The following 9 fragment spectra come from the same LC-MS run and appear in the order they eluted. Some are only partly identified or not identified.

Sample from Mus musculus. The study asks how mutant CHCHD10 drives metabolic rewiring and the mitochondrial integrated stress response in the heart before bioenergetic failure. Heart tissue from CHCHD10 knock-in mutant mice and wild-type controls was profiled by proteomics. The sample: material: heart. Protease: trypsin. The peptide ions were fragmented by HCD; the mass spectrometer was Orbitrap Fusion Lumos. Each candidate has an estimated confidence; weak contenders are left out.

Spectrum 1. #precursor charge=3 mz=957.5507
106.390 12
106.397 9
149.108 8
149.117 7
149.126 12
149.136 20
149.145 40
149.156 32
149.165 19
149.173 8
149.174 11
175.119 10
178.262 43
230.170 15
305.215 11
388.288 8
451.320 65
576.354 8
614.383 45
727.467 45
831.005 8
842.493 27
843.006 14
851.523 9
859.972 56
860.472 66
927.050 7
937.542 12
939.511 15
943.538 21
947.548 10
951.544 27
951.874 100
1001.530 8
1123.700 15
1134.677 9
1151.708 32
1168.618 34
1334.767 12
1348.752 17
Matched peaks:
mz,ion
175.119,y1+
1168.618,y12+
859.972,y17++
1151.708,b4+
576.354,b4++
851.523,b9++
1134.677,b4-NH3+
843.006,b9-NH3++
927.050,b11-NH3++
951.544,parent-NH3+++
305.215,intact tag
860.472,y17++ iso1
951.874,parent-NH3+++ iso1
Sequence: [TMTpro]-RK[TMTpro]EEPPSLRPAPPPISGGGYR with an M+1 precursor [about even]

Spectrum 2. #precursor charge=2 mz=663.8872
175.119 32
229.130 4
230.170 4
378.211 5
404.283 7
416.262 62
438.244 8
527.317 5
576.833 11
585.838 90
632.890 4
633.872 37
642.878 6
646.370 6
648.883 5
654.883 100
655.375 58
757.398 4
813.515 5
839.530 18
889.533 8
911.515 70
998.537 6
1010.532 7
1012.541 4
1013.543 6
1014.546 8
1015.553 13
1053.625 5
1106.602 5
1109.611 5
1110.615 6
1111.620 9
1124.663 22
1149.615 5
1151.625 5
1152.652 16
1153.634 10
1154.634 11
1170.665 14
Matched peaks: no assignments
Sequence: unidentified

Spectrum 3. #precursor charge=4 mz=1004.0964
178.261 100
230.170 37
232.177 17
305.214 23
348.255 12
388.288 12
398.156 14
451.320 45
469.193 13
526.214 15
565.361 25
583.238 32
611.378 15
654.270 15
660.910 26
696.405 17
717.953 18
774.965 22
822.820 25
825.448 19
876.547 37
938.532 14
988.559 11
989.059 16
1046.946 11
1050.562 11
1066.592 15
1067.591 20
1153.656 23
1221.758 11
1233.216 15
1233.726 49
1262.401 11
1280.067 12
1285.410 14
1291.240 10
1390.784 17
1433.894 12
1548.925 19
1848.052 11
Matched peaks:
mz,ion
451.320,y1+
876.547,y5+
988.559,y14++
1233.216,y16++
611.378,b6++
660.910,b7++
1433.894,b8+
1548.925,b9+
774.965,b9++
348.255,a1+
305.214,intact tag
989.059,y14++ iso1
Sequence: [TMTpro]-AENGK[TMTpro]LVIN[Deamidated]GK[TMTpro]PITIFQERDPTNIK[TMTpro] [about even]

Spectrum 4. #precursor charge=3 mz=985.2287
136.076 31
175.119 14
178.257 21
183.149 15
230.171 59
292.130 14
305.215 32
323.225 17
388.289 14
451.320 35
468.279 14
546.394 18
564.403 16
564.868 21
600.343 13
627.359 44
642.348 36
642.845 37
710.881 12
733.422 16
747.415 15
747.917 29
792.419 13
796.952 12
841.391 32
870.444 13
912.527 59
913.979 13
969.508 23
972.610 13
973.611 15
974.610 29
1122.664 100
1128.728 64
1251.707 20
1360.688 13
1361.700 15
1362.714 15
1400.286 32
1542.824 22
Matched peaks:
mz,ion
175.119,y1+
912.527,y8+
1122.664,y10+
1251.707,y11+
1542.824,y13+
546.394,b2+
600.343,b7++
136.076,imm(Y)
305.215,intact tag
Sequence: [TMTpro]-KLAQQYYLVYQEPIPTAQLVQR [more likely than not]

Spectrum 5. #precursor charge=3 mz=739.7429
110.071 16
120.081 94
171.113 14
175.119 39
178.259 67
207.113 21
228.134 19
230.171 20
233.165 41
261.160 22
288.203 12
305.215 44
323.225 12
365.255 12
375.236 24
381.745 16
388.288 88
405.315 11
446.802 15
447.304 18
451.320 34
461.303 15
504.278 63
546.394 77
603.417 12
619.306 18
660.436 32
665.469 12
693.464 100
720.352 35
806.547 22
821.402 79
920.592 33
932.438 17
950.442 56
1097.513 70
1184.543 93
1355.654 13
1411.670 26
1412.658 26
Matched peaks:
mz,ion
175.119,y1+
288.203,y2+
375.236,y3+
504.278,y4+
619.306,y5+
720.352,y6+
821.402,y7+
950.442,y8+
1097.513,y9+
1184.543,y10+
1411.670,y13+
546.394,b2+
693.464,b3+
806.547,b4+
920.592,b6+
932.438,y8-H2O+
405.315,a1+
665.469,a3+
171.113,internal IG
228.134,internal IGG
233.165,internal LF-CO
261.160,internal LF
120.081,imm(F)
305.215,intact tag
Sequence: K[TMTpro]LFIGGLSFETTDESLR [highly likely]

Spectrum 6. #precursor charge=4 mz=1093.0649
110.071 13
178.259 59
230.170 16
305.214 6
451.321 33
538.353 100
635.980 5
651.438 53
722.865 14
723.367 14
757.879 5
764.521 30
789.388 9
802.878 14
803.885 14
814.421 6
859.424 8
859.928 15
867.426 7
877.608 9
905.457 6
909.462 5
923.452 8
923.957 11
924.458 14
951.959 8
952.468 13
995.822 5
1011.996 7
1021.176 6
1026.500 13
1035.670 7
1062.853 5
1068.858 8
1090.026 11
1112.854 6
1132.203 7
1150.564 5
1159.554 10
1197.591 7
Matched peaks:
mz,ion
451.321,y1+
538.353,y2+
651.438,y3+
764.521,y4+
877.608,y5+
1035.670,y7+
722.865,b7++
802.878,b8++
859.424,b9++
923.452,b10++
951.959,b11++
1090.026,b13++
110.071,imm(H)
305.214,intact tag
723.367,b7++ iso1
859.928,b9++ iso1
923.957,b10++ iso1
924.458,b10++ iso2
952.468,b11++ iso1
Sequence: [TMTpro]-K[TMTpro]ESESC[Carbamidomethyl]DC[Carbamidomethyl]LQGFQ[Deamidated]LTHSLGGGTGSGMGTLLISK[TMTpro] [about even]; else [TMTpro]-K[TMTpro]ESESC[Carbamidomethyl]DC[Carbamidomethyl]LQ[Deamidated]GFQLTHSLGGGTGSGMGTLLISK[TMTpro] [less likely]; else [TMTpro]-K[TMTpro]ESESC[Carbamidomethyl]DC[Carbamidomethyl]LQGFQLTHSLGGGTGSGMGTLLISK[TMTpro] with an M+1 precursor [less likely]

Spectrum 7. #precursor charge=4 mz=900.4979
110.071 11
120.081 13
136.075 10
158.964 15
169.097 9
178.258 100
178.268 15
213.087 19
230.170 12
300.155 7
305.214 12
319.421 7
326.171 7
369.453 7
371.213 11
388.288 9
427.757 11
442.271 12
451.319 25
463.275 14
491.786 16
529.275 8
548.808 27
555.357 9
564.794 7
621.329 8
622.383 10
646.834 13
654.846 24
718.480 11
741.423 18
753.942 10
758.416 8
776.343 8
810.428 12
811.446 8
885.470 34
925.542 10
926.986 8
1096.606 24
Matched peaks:
mz,ion
451.319,y1+
622.383,y3+
564.794,y9++
621.329,y10++
885.470,y15++
442.271,b1+
555.357,b2+
741.423,b4+
371.213,b4++
427.757,b5++
925.542,b6+
463.275,b6++
491.786,b7++
1096.606,b8+
548.808,b8++
654.846,b10++
169.097,internal PA
213.087,internal PD
300.155,internal IAD
326.171,internal PDL
529.275,internal PAFNV
110.071,imm(H)
120.081,imm(F)
305.214,intact tag
Sequence: [TMTpro]-HIADLAGNPDLVLPVPAFNVIN[Ammonia-loss]GGSHAGNK[TMTpro] [less likely]

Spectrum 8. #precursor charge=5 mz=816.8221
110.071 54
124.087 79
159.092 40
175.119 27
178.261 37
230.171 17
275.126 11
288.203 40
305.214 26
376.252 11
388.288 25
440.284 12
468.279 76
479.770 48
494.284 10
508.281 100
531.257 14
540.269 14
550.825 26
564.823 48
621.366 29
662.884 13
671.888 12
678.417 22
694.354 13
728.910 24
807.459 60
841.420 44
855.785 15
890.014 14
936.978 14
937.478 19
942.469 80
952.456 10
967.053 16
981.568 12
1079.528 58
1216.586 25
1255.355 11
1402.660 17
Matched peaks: no assignments
Sequence: no reliable match

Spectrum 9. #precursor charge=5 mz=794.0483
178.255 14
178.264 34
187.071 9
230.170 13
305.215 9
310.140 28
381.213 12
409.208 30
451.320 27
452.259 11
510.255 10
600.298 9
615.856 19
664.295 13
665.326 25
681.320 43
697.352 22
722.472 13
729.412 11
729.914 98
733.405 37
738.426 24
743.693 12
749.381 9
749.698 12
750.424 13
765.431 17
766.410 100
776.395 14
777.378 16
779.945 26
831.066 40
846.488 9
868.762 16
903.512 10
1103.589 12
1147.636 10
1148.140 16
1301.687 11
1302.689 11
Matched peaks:
mz,ion
451.320,y1+
1147.636,y13++
765.431,y13+++
733.405,b4+
846.488,b5+
903.512,b6+
1103.589,b8+
305.215,intact tag
1148.140,y13++ iso1
Sequence: [TMTpro]-EIADLGEALATAVIPQWQK[TMTpro]DEQRETLK[TMTpro] with an M+1 precursor [less likely]; else [TMTpro]-EIADLGEALATAVIPQ[Deamidated]WQK[TMTpro]DEQRETLK[TMTpro] [less likely]; else [TMTpro]-EIADLGEALATAVIPQWQ[Deamidated]K[TMTpro]DEQRETLK[TMTpro] [less likely]; else [TMTpro]-EIADLGEALATAVIPQWQK[TMTpro]DEQ[Deamidated]RETLK[TMTpro] [less likely]